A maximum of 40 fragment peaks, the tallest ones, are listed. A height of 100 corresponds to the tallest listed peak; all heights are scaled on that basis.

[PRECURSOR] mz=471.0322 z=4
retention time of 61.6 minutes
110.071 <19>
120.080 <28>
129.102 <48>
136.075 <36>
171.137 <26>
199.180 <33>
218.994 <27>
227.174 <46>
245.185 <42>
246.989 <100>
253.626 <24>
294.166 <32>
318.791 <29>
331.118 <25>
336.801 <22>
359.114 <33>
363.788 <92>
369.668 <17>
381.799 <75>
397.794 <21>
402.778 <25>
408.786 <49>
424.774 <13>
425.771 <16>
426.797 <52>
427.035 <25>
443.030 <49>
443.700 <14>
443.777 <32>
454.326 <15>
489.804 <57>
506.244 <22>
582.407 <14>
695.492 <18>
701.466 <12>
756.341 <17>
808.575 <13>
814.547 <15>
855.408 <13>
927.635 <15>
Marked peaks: 701.47: y6 | 814.55: y7 | 927.64: y8 | 294.17: b2 | 506.24: b4 | 253.63: b4++ | 756.34: b6 | 855.41: b7 | 369.67: b6-H2O++ | 110.07: immonium H | 136.08: immonium Y
Proposed sequence: RHPDYSVVLLLRLAKT (prob. 0.90)
Modifications: none
Molecular formula: C86H145N25O22
Calculated mass: 1880.0996 Da
Precursor mass error: +0.0 ppm
Matched intensity: 18%
Backbone bonds with an ion: 7 of 15
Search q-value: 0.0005
Source protein: Albumin (ALB, P02768)
Location: 361-376
Measured neutral mass: 1880.100 Da
Order not fixed by the main ion series: R1-H2, P3-D4, Y5-S6, L11-T16

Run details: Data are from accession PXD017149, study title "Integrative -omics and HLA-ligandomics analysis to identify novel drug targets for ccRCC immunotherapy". Source organism: Homo sapiens. Sample details: material: tumor tissue; clinical group: clear cell renal cell carcinoma; extract: HLA class II peptides (Tü39 and L243 immunoprecipitation). The workflow contained no protease digestion step. The mass spectrometer used was LTQ Orbitrap, with HCD as the fragmentation method.